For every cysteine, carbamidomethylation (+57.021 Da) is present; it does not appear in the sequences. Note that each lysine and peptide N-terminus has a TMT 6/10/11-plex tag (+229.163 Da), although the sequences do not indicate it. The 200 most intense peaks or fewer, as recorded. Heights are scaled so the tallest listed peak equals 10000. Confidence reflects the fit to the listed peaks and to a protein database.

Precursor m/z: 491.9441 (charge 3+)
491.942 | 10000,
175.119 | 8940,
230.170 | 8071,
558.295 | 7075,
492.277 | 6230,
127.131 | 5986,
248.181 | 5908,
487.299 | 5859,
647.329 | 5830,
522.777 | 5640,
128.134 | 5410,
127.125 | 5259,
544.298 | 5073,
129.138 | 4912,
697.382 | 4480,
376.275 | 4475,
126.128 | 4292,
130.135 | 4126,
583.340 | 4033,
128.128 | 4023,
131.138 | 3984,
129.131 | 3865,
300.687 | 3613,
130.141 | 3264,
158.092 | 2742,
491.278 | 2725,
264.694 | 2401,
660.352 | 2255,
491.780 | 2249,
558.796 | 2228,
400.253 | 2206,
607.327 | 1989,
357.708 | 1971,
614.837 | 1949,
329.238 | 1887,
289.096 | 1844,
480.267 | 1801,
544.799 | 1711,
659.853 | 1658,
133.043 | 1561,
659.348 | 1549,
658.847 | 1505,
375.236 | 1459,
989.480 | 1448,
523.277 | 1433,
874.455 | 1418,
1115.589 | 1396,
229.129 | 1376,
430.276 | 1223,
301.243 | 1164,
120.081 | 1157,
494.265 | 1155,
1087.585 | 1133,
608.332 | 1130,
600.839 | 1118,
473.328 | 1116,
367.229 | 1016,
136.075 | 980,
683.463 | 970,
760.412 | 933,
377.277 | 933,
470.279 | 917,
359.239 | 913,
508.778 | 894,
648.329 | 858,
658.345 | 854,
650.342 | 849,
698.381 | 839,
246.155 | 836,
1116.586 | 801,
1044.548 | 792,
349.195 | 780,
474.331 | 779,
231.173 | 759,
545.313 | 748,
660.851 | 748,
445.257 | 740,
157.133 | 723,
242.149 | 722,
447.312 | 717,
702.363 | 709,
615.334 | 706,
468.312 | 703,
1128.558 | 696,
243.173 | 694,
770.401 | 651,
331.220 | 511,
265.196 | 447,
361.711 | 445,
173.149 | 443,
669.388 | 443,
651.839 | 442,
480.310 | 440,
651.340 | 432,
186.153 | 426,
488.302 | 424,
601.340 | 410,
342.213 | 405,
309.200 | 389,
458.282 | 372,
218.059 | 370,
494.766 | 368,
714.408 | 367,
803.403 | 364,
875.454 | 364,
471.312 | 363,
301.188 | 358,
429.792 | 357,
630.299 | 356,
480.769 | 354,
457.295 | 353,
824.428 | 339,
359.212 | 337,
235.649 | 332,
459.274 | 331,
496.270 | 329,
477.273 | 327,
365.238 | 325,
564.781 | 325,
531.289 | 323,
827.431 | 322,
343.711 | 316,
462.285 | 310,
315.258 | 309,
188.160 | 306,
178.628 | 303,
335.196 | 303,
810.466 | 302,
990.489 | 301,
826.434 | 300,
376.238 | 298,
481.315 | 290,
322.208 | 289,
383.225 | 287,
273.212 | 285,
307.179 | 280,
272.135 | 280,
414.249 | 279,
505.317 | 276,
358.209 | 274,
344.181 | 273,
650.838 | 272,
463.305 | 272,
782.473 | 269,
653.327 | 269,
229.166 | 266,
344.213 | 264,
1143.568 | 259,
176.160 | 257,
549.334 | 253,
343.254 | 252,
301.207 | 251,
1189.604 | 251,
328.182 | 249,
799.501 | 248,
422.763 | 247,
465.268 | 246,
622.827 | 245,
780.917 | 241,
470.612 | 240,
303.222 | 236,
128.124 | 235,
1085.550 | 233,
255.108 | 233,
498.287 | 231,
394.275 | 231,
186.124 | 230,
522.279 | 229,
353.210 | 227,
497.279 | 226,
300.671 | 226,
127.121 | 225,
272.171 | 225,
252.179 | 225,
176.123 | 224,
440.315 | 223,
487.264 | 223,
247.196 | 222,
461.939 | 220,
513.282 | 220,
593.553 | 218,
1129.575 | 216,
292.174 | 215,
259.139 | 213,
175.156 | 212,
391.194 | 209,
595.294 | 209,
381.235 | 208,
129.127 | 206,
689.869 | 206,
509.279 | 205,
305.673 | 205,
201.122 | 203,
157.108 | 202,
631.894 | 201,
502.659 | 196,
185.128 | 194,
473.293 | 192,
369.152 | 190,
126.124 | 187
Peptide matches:
1) VRDNICGALAR - confident
Modifications: only the fixed ones
Chemical formula: C58[13C]4H109N20[15N]O18S
Theoretical neutral mass: 1472.8085 Da
Matched intensity: 66%
Bond coverage: 10 of 10
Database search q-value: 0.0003
Taxon: Homo sapiens
Residues the ladder does not order: none
Fragment matches: 491.942 is precursor+++ | 175.119 is y1 | 230.170 is intact tag | 558.295 is b8++ | 492.277 is precursor+++ 13C | 127.131 is reporter | 487.299 is y5 | 647.329 is y6 | 522.777 is b7++ | 128.134 is reporter | 127.125 is reporter | 129.138 is reporter | 697.382 is b4-NH3 | 126.128 is reporter | 130.135 is reporter | 583.340 is b3-NH3 | 128.128 is reporter | 131.138 is reporter | 129.131 is reporter | 300.687 is b3++ | 130.141 is reporter | 158.092 is y1-NH3 | 558.796 is b8++ 13C | 357.708 is b4++ | 614.837 is b9++ | 329.238 is b1 | 289.096 is int CGA | 133.043 is C(cam) immonium | 989.480 is y9 | 523.277 is b7++ 13C | 874.455 is y8 | 1115.589 is b8 | 229.129 is y2-NH3 | 430.276 is y4 | 301.243 is a1 | 494.265 is b6++ | 1087.585 is a8 | 760.412 is y7 | 359.239 is y3 | 648.329 is y6 13C | 698.381 is b4-NH3 13C | 246.155 is y2 | 1116.586 is b8 13C | 1044.548 is b7 | 349.195 is b4-NH3++ | 231.173 is intact tag 13C | 157.133 is int AL-CO | 242.149 is int GAL | 615.334 is b9++ 13C | 468.312 is b2-NH3 | 1128.558 is y10-NH3 | 243.173 is b2++ | 488.302 is y5 13C | 342.213 is y3-NH3 | 218.059 is int CG | 494.766 is b6++ 13C | 714.408 is b4 | 875.454 is y8 13C | 301.188 is b3++ 13C | 630.299 is y6-NH3 | 564.781 is y10-NH3++ | 810.466 is b5-NH3 | 990.489 is y9 13C | 272.135 is int RD | 414.249 is b5++ | 358.209 is b4++ 13C | 128.124 is reporter | 127.121 is reporter | 176.123 is y1 13C | 292.174 is b3-NH3++ | 129.127 is reporter | 157.108 is y1-H2O | 185.128 is int AL | 126.124 is reporter

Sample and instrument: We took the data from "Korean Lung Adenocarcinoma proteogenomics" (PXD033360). The sample was taken from Homo sapiens. Recorded for this sample: material: lung tissue; clinical group: never-smoker lung adenocarcinoma without EGFR or ALK alteration; extract: tryptic peptides, high-pH reversed-phase fraction, global proteome; fraction: 15. Proteolysis: trypsin. Fragmentation by HCD; spectra measured on Q Exactive.